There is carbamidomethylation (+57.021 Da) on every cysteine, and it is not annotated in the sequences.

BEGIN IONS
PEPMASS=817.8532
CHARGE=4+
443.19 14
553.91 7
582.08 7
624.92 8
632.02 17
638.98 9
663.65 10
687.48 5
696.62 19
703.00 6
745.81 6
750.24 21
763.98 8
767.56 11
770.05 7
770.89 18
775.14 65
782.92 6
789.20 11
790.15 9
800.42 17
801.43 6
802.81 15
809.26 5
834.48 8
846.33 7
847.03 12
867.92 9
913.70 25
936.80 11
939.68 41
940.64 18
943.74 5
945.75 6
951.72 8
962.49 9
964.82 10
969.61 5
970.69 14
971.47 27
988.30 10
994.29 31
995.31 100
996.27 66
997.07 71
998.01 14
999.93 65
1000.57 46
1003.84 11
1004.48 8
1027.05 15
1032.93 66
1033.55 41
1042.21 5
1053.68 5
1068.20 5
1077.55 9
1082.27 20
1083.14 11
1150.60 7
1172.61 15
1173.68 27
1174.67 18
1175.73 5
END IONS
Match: ATVSGDHWDHGLN[+0.9840]GENWEGKDGAGNAWVCK
Est. probability: 0.50
Alternative assignments: ATVSGDHWDHGLNGEN[+0.9840]WEGKDGAGNAWVCK (0.40)
Protein: Carbonic anhydrase 1 (CAH1, P20507)
Protein's organism: Chlamydomonas reinhardtii
Measured neutral mass: 3267.384 Da
Fragment annotation (top candidate): b10 2+ at 553.91, y12 2+ at 632.02, b12 2+ at 638.98, y21 3+ at 767.56, y7 at 834.48, y23 3+ at 867.92, y24 3+ at 913.70, y17 2+ or b17 2+ at 939.68, y9 at 962.49, y18 2+ at 997.07, y27 3+ at 999.93, b18 2+ at 1003.84, b19 2+ or y28 3+ at 1032.93, y19 2+ at 1053.68, y10 at 1077.55, y20 2+ at 1082.27, y21 2+ at 1150.60, b22-H2O 2+ at 1173.68

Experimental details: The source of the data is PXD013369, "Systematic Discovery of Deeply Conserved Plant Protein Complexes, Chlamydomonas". Sample from Chlamydomonas reinhardtii. The sample: run type: fraction series; strain: UTEX 2337 (cell wall-less); material: whole cells; extract: nuclear extract (CelLytic PN kit); method: size exclusion fractionation (BioSep-SEC-s4000), Orbitrap Fusion; fraction: 34. The proteins had been digested by trypsin. Fragment m/z values are accurate only to about 0.5.